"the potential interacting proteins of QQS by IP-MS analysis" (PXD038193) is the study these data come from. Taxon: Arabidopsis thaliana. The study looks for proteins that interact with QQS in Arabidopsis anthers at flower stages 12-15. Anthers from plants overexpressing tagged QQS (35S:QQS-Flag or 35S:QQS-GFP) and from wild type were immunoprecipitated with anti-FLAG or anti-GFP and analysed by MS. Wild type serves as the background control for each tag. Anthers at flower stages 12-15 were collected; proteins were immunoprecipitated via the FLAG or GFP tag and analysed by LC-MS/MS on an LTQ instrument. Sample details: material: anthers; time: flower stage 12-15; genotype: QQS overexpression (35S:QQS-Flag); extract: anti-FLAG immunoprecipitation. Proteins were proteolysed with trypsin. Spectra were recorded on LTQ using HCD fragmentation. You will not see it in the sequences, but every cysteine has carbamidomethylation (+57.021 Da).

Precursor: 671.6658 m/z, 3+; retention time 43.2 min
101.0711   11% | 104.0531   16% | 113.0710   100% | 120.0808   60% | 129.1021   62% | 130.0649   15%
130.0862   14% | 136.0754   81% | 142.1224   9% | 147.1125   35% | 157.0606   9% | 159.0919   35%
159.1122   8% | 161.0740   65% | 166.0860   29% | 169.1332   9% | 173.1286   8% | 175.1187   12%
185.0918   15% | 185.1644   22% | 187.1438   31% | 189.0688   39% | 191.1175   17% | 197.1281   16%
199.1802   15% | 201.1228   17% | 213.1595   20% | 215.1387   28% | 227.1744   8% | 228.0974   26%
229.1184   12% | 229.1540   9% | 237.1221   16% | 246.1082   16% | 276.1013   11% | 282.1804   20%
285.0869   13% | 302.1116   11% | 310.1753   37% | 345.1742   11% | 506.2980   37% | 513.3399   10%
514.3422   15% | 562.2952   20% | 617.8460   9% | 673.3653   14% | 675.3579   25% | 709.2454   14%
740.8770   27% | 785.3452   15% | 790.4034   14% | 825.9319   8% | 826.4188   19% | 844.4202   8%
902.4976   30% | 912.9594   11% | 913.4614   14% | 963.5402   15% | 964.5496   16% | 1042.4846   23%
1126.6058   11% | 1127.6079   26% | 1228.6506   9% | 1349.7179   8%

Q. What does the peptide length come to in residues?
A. 19 amino acid residues.

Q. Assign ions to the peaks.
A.
y1 +K 147.1125
y2 +Y 310.1753
y4 +PV 506.2980
y8 902.4976
y11++ +GFK 617.8460
y12 +N[+0.9840] 1349.7179
y12++ 675.3579
y13++ +M 740.8770
y15++ +AV 825.9319
y17++ +SS 912.9594
b2 +GM 189.0688
b3 +S 276.1013
y1-H2O 129.1021
y1-NH3 130.0862
a2 161.0740
internal-SSA-H2O 228.0974
internal-SSA 246.1082
internal-ALP 282.1804
internal-SSAV 345.1742
imm M 104.0531
imm F 120.0808
imm Y 136.0754
y17++ M+1 913.4614

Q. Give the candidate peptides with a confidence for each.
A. GMSSAVMN[+0.9840]GFKPDALPVYK
Confidence: 99%